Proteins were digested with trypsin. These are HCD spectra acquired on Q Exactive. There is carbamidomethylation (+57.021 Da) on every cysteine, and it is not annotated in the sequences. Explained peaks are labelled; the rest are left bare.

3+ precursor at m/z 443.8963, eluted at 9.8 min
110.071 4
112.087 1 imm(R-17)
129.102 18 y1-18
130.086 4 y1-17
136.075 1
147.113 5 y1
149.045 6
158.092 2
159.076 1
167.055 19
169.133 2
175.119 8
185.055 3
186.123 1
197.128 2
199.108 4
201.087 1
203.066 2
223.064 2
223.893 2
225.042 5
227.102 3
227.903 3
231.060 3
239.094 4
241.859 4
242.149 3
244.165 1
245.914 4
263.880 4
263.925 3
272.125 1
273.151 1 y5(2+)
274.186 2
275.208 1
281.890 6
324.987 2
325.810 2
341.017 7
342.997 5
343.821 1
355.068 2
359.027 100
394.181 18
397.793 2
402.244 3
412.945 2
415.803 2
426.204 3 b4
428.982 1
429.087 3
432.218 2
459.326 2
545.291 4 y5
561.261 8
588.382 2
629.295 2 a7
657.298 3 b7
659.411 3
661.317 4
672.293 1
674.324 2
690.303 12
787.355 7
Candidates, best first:
  RPGDSSGKPTAEK, 50%
Observed mass: 1328.667 Da